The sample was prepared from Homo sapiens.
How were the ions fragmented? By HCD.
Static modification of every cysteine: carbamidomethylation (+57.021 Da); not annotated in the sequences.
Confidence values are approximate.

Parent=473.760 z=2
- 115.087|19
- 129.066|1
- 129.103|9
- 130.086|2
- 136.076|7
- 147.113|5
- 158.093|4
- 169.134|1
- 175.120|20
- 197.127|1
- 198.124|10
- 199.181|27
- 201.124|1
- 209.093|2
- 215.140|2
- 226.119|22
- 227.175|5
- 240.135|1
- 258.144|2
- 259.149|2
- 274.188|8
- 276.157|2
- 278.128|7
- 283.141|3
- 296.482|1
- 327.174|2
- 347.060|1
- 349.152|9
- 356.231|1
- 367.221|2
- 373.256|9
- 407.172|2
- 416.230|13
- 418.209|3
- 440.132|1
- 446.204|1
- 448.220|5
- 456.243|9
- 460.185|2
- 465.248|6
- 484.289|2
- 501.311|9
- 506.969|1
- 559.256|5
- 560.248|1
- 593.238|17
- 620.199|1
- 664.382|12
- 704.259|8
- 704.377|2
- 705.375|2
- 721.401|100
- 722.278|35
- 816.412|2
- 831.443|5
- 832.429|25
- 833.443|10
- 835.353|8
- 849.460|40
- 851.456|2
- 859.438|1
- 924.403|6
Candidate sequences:
- PQGYQVVR [confident, 99%]
Molecular formula: C42H67N13O12
Explained intensity: 57%
Bonds covered: 7 of 7
Organism: Homo sapiens
Order taken from the database: none
Fragment ions: 136.076 (Y immonium), 158.093 (y1-NH3), 175.120 (y1), 198.124 (a2), 209.093 (b2-NH3), 226.119 (b2), 274.188 (y2), 283.141 (b3), 349.152 (int(QGY)), 356.231 (y3-NH3), 373.256 (y3), 418.209 (a4), 446.204 (b4), 448.220 (int(GYQV)), 465.248 (parent-NH3++), 484.289 (y4-NH3), 501.311 (y4), 664.382 (y5), 704.377 (y6-NH3), 721.401 (y6), 832.429 (y7-NH3), 849.460 (y7)